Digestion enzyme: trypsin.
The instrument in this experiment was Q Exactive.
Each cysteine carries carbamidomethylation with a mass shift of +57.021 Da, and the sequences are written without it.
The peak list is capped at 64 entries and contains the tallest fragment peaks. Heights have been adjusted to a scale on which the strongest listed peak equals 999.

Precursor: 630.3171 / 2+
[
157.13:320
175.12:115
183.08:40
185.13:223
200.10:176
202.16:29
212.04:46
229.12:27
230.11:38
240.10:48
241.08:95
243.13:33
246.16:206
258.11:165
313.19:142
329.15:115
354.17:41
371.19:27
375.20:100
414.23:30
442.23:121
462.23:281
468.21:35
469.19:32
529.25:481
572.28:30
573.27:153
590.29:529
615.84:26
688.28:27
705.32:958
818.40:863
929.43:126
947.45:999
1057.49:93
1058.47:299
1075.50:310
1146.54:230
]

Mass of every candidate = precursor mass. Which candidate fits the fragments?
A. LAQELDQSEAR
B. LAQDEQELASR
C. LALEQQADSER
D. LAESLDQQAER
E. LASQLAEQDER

The peptide is LAQELDQSEAR (A). In terms of matched b and y ions, the counts are 13 for A, 6 for B, 5 for C, 5 for D and 4 for E.

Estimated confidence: 99%
Peak assignments: 175.12: y_1, 246.16: y_2, 375.20: y_3, 462.23: y_4, 590.29: y_5, 705.32: y_6, 818.40: y_7, 947.45: y_8, 1075.50: y_9, 1146.54: y_10, 185.13: b_2, 313.19: b_3, 442.23: b_4, 572.28: y_5-H2O, 573.27: y_5-NH3, 929.43: y_8-H2O, 1057.49: y_9-H2O, 1058.47: y_9-NH3, 529.25: y_9-H2O++, 157.13: a_2, 200.10: internal AQ, 230.11: internal QE-CO, 240.10: internal QE-H2O, 243.13: internal EL, 258.11: internal QE, 329.15: internal AQE, 371.19: internal QEL